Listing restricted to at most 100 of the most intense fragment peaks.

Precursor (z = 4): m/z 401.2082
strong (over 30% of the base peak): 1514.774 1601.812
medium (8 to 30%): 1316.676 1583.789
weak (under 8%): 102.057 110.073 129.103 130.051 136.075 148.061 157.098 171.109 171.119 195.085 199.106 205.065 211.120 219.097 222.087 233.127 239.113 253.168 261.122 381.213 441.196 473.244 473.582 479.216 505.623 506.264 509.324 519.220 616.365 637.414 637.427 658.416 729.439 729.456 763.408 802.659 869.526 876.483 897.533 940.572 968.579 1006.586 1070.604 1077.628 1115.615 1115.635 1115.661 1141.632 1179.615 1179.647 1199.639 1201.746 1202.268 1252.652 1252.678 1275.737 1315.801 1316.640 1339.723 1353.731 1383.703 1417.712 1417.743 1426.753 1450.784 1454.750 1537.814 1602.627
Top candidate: SPTHGM[Oxidation]VIRKPYAE [0.99]
Theoretical neutral mass: 1600.8032 Da | Explained intensity: 67% | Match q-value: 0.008 | Taxon: Homo sapiens | Order taken from the database: G5-V7, R9-K10, P11-Y12
Fragment matches:
148.06  y1
219.10  y2
479.22  y4
763.41  y6
876.48  y7
1179.62  y10
1316.68  y11
1417.71  y12
473.24  y12^3
1514.77  y13
1383.70  b12
1454.75  b13
130.05  y1-H2O
1115.62  y10-CH4SO
1252.68  y11-CH4SO
1353.73  y12-CH4SO
1450.78  y13-CH4SO
157.10  a2
1426.75  a13
1601.81  precursor
110.07  imm H
136.08  imm Y
473.58  y12^3 isotope

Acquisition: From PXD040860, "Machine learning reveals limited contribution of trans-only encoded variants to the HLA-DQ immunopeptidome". In terms of species, the sample is from Homo sapiens. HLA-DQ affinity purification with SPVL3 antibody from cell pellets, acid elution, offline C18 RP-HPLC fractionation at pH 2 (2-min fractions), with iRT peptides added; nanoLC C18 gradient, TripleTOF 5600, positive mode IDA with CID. Experimental condition: run type: fraction series; strain: IHW09100; material: HLA-homozygous B lymphoblastoid cells; medium: RPMI with 15% fetal bovine serum and sodium pyruvate; extract: HLA-DQ-bound peptides (SPVL3 antibody affinity eluate); fraction: RP-HPLC fraction 17. Digestion enzyme: none used. Data were collected on TripleTOF 5600.